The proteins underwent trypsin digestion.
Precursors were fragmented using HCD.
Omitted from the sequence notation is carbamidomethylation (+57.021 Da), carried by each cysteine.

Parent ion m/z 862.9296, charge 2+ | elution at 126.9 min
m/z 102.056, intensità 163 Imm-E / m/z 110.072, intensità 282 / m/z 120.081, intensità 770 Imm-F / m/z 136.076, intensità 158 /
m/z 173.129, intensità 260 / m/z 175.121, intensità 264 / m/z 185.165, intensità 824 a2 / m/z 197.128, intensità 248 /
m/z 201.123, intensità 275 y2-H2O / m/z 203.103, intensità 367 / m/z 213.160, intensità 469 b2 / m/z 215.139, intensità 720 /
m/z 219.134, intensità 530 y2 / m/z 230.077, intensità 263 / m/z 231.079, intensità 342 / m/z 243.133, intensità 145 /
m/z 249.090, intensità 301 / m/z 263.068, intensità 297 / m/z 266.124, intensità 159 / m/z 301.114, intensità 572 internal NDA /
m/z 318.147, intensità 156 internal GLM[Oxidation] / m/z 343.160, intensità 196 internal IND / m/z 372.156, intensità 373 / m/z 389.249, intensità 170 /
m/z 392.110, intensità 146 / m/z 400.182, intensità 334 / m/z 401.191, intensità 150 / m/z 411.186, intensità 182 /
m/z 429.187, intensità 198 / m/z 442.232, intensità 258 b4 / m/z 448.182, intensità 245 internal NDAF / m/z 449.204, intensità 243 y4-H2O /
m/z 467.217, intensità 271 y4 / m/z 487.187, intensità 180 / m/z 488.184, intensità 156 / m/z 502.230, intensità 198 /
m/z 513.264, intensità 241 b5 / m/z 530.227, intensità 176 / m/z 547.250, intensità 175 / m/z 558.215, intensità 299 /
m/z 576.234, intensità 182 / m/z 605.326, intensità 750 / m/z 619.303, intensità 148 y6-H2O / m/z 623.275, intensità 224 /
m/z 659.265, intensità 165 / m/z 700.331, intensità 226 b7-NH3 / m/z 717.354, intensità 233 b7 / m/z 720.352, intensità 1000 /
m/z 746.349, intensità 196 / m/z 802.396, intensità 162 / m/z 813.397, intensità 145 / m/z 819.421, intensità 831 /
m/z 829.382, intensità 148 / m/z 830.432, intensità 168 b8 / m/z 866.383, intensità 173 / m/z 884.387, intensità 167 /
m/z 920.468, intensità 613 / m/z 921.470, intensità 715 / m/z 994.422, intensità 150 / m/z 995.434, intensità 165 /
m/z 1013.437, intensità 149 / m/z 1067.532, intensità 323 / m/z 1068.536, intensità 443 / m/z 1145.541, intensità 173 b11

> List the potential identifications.
VINDAFGIEEGLM[Oxidation]TTV (prob. 99%)

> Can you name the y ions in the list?
y2 and y4.

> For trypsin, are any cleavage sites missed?
Count: 0.

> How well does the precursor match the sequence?
The m/z should be 862.9242 in theory, so the error is +6.3 ppm.